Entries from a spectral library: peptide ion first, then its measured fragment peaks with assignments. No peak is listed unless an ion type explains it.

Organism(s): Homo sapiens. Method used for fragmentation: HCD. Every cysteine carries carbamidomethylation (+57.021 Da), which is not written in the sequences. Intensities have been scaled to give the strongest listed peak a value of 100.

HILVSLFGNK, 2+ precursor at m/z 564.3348
110.072 54 imm. H
120.081 16 imm. F
129.103 25 y1-H2O+
130.087 6 y1-NH3+
147.113 11 y1+
185.166 2 internal-LV-CO
199.181 5 internal-IL-CO
201.124 4 internal-SL
213.160 2 internal-LV
223.156 100 a2+
227.176 3 internal-IL
244.130 4 y2-NH3+
251.151 61 b2+
261.157 9 y2+
282.182 4 internal-LVS-H2O
300.194 5 internal-LVS
301.152 3 y3-NH3+
318.178 18 y3+
319.141 2 internal-FGN
346.225 22 b3-H2O+
348.194 2 internal-SLF
364.236 10 b3+
413.277 3 internal-ILVS
448.220 4 y4-NH3+
463.305 7 b4+
465.247 20 y4+
532.331 4 b5-H2O+
550.338 5 b5+
555.330 2 prec-H2O++
578.332 7 y5+
645.411 5 b6-H2O+
648.341 2 y6-NH3+
663.421 6 b6+
665.364 20 y6+
764.434 18 y7+
810.491 3 b7+
859.504 3 y8-H2O+
867.514 3 b8+
877.518 80 y8+
990.603 21 y9+
Match probability: 99%

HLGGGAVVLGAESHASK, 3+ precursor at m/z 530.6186
101.072 8 internal-GA-CO
102.056 5 imm. E
110.072 28 imm. H
129.067 4 internal-GA
129.103 25 y1-H2O+
130.087 6 y1-NH3+
143.118 6 internal-LG-CO
147.113 9 y1+
171.113 6 internal-LG
185.165 9 internal-VL-CO
209.104 4 internal-HA
213.160 5 internal-VL
223.156 10 a2+
234.146 5 y2+
251.151 15 b2+
270.182 5 internal-AVV
305.182 5 y3+
393.692 8 y8++
442.242 7 y4+
450.234 11 y9++
465.257 6 a6+
493.253 46 b6+
564.328 17 a7+
592.322 100 b7+
658.321 10 y6+
663.396 9 a8+
691.390 61 b8+
729.355 13 y7+
768.365 6 y8-H2O+
786.376 81 y8+
899.461 34 y9+
998.529 8 y10+
Match probability: 99%

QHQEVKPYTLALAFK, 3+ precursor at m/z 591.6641
120.081 3 imm. F
129.103 8 y1-H2O+
147.113 2 y1+
248.115 2 b2-H2O+
249.100 5 b2-NH3+
266.126 2 b2+
294.182 2 y2+
377.158 2 b3-NH3+
497.247 2 b8-NH3++
503.297 2 y9-H2O++
505.219 3 b4-H2O+
506.202 4 b4-NH3+
512.299 15 y9++
548.976 3 y14+++
576.342 2 y10++
585.660 72 prec-H2O+++
585.990 100 prec-NH3+++
604.288 5 b5-H2O+
605.272 5 b5-NH3+
622.299 2 b5+
625.885 3 y11++
662.423 2 y6+
681.895 2 y12-NH3++
690.404 2 y12++
731.395 2 b13-H2O++
732.378 4 b6-H2O+
733.371 2 b6-NH3+
745.421 2 y13-H2O++
745.918 4 y13-NH3++
754.432 9 y13++
763.472 6 y7+
926.534 2 y8+
1023.590 7 y9+
Match probability: 99%

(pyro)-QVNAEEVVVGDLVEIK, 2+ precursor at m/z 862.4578
101.071 25 imm. Q
102.055 44 imm. E
129.102 86 y1-H2O+
130.086 23 y1-NH3+
147.112 62 y1+
183.113 9 a2+
260.197 22 y2+
286.138 12 internal-GDL
325.150 100 b3+
358.160 9 internal-EEV
368.191 11 a4+
389.236 11 y3+
396.187 85 b4+
488.310 11 y4+
525.228 47 b5+
654.271 40 b6+
753.331 24 b7+
773.435 33 y7+
872.503 22 y8+
971.572 25 y9+
1070.634 9 y10+
1199.673 8 y11+
Match probability: 99%

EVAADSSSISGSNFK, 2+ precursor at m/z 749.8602
115.087 5 internal-AA-CO
143.082 14 internal-AA
147.113 5 y1+
201.124 100 a2+
203.068 5 internal-DS
211.109 20 b2-H2O+
229.119 53 b2+
258.109 35 internal-AAD
274.103 3 internal-ADS
282.146 67 b3-H2O+
294.182 11 y2+
300.156 30 b3+
345.142 4 internal-AADS
346.136 3 internal-SGSN
353.183 16 b4-H2O+
371.194 4 b4+
391.197 5 y3-NH3+
408.226 15 y3+
468.214 16 b5-H2O+
495.258 14 y4+
552.279 34 y5+
555.244 12 b6-H2O+
573.252 3 b6+
622.284 8 y6-NH3+
639.312 100 y6+
752.397 24 y7+
839.430 51 y8+
926.462 47 y9+
995.493 3 y10-H2O+
1013.494 78 y10+
1110.514 4 y11-H2O+
1111.512 4 y11-H2O+ iso1
1128.519 70 y11+
1199.561 46 y12+
1270.597 57 y13+
Match probability: 99%

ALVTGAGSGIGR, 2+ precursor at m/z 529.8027
101.072 5 internal-GA-CO
129.066 4 internal-GA
157.134 49 a2+
159.077 6 internal-TG
173.129 10 internal-VT-CO
175.120 15 y1+
185.129 73 b2+
201.124 16 internal-VT
232.141 5 y2+
284.197 12 b3+
402.247 6 y4+
428.736 5 y10-H2O++
489.280 6 y5+
546.301 33 y6+
617.339 18 y7+
674.360 66 y8+
757.398 5 y9-H2O+
775.408 100 y9+
874.476 31 y10+
Match probability: 99%